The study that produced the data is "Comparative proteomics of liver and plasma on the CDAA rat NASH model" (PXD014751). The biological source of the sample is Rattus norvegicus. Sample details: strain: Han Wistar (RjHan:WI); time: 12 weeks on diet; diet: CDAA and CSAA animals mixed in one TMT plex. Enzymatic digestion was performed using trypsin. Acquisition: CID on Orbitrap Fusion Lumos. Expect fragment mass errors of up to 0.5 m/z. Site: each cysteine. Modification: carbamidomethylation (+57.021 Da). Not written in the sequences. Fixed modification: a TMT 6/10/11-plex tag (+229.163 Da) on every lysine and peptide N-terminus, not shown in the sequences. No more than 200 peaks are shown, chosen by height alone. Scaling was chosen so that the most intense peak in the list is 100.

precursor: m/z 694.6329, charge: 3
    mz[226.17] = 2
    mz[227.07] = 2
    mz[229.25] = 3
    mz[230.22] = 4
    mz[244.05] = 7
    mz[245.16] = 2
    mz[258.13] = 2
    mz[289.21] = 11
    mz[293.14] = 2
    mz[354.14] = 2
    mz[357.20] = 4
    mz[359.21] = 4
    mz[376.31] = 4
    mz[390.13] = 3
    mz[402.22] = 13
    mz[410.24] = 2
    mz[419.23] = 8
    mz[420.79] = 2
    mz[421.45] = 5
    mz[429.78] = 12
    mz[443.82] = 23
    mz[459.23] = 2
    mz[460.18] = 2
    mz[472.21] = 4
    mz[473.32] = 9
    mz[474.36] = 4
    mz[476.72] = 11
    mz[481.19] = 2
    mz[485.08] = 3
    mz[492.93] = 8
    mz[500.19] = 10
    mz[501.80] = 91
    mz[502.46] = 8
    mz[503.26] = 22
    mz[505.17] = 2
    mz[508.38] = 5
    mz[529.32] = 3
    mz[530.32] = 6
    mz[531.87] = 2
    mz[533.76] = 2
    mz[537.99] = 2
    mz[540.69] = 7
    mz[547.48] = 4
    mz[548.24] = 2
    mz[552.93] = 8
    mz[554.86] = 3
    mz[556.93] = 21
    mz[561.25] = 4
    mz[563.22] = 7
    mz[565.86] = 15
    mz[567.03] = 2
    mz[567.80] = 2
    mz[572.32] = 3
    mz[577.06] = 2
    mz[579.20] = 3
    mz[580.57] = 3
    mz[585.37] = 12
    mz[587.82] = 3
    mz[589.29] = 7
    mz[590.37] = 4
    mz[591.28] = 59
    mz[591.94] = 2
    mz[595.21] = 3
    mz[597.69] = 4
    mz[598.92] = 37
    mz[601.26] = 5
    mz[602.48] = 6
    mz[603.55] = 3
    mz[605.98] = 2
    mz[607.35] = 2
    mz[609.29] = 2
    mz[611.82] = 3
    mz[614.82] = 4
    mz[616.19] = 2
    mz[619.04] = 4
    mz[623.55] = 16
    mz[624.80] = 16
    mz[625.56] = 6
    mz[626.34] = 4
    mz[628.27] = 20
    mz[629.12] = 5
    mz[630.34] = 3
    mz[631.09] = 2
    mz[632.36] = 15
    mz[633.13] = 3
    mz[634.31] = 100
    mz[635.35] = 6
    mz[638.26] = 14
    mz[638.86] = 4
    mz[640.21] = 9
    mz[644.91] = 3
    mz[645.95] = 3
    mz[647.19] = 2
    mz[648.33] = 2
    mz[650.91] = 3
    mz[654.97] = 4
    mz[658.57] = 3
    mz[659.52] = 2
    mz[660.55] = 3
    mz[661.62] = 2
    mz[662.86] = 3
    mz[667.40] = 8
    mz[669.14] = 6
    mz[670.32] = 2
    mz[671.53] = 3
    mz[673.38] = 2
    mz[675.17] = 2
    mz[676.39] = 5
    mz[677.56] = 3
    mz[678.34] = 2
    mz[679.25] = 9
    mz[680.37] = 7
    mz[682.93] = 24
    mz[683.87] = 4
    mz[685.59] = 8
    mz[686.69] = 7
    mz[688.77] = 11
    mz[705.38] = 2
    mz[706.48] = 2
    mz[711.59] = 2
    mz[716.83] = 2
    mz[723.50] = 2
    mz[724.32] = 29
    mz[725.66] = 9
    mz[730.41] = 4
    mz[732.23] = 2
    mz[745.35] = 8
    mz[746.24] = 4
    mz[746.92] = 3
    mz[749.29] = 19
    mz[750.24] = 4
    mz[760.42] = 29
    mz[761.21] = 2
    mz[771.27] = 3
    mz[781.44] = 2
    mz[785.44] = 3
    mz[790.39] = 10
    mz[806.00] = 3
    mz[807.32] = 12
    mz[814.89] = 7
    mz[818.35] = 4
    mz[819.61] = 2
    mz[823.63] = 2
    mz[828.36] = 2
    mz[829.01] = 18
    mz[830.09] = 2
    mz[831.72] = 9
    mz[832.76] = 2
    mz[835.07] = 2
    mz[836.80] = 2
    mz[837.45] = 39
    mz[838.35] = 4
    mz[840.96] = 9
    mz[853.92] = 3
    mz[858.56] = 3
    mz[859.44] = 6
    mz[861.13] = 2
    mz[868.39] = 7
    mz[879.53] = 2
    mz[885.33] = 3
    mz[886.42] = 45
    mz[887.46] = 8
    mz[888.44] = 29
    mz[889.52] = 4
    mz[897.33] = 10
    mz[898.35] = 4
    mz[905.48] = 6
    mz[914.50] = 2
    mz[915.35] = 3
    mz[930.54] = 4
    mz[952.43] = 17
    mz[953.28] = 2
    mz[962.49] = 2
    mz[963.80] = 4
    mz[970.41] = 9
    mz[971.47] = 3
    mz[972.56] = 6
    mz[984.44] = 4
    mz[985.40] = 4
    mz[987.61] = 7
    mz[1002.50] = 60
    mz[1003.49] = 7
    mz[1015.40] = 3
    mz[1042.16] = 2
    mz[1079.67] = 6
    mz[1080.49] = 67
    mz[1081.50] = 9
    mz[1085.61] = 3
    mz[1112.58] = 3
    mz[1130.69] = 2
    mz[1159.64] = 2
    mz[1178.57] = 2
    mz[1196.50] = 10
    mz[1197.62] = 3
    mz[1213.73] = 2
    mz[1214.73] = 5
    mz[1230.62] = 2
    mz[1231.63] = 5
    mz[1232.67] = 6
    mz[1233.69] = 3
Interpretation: MWSDHPEYPFHDEY (confident)
Modifications: only the fixed ones; Formula: C94[13C]4H125N20[15N]O28S; Theoretical neutral mass: 2080.8828 Da; Mass error: -2.9 ppm; Matched intensity: 28%; Protein: Aldo-keto reductase family 1 member D1 (Akr1d1, P31210); Position in protein: 313-326; Measured neutral mass: 2080.877 Da; Termini: one end was not made by the enzyme; Order not shown by the fragments: M1-S3, P6-E7, P9-F10, E13-Y14
Identified fragments: {"443.82": "b5++", "476.72": "y7-H2O++", "556.93": "b7++", "563.22": "y4", "591.28": "b12+++", "598.92": "y9++", "634.31": "b3", "635.35": "b3 13C", "638.26": "b8++", "688.77": "parent-H2O+++", "749.29": "b4", "750.24": "b4 13C", "760.42": "b10++", "807.32": "y6", "829.01": "b11++", "886.42": "b5 or b12++", "970.41": "y7", "971.47": "y7 13C", "1112.58": "b7", "1196.50": "y9", "1197.62": "y9 13C"}